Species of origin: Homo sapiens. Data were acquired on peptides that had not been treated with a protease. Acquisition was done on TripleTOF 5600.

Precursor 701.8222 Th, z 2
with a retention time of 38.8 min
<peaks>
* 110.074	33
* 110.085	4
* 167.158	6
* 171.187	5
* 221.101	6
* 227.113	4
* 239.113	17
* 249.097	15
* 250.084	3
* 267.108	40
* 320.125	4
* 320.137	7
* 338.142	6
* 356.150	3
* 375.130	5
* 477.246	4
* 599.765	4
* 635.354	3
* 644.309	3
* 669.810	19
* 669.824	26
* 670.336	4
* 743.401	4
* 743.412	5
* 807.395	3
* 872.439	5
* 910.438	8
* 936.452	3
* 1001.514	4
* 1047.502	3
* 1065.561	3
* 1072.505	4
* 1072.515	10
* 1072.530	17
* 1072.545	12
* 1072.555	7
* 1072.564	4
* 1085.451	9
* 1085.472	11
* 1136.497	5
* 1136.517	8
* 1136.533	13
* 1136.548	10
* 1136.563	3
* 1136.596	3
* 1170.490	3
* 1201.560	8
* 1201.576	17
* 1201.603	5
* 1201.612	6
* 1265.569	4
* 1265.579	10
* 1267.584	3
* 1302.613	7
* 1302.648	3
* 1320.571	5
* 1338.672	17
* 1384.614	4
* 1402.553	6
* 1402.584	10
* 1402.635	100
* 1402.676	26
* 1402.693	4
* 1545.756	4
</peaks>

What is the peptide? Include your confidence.
HEAEESRVM(+15.99)LW (secure, 99%)

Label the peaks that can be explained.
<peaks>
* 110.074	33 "imm(H)"
* 110.085	4 "n/a"
* 167.158	6 "n/a"
* 171.187	5 "n/a"
* 221.101	6 "n/a"
* 227.113	4 "n/a"
* 239.113	17 "a2"
* 249.097	15 "b2-H2O"
* 250.084	3 "n/a"
* 267.108	40 "b2"
* 320.125	4 "n/a"
* 320.137	7 "b3-H2O"
* 338.142	6 "b3"
* 356.150	3 "n/a"
* 375.130	5 "n/a"
* 477.246	4 "n/a"
* 599.765	4 "n/a"
* 635.354	3 "n/a"
* 644.309	3 "n/a"
* 669.810	19 "n/a"
* 669.824	26 "precursor-CH4SO(2+)"
* 670.336	4 "n/a"
* 743.401	4 "n/a"
* 743.412	5 "n/a"
* 807.395	3 "n/a"
* 872.439	5 "n/a"
* 910.438	8 "n/a"
* 936.452	3 "y7"
* 1001.514	4 "n/a"
* 1047.502	3 "y8-H2O"
* 1065.561	3 "n/a"
* 1072.505	4 "n/a"
* 1072.515	10 "n/a"
* 1072.530	17 "n/a"
* 1072.545	12 "y9-CH4SO"
* 1072.555	7 "n/a"
* 1072.564	4 "n/a"
* 1085.451	9 "n/a"
* 1085.472	11 "b9"
* 1136.497	5 "n/a"
* 1136.517	8 "n/a"
* 1136.533	13 "n/a"
* 1136.548	10 "y9"
* 1136.563	3 "n/a"
* 1136.596	3 "n/a"
* 1170.490	3 "n/a"
* 1201.560	8 "n/a"
* 1201.576	17 "y10-CH4SO"
* 1201.603	5 "n/a"
* 1201.612	6 "n/a"
* 1265.569	4 "n/a"
* 1265.579	10 "y10"
* 1267.584	3 "n/a"
* 1302.613	7 "n/a"
* 1302.648	3 "n/a"
* 1320.571	5 "n/a"
* 1338.672	17 "n/a"
* 1384.614	4 "n/a"
* 1402.553	6 "n/a"
* 1402.584	10 "n/a"
* 1402.635	100 "precursor"
* 1402.676	26 "n/a"
* 1402.693	4 "n/a"
* 1545.756	4 "n/a"
</peaks>

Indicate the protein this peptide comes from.
Oxysterol-binding protein 1 (OSBP, P22059), residues 671 to 681.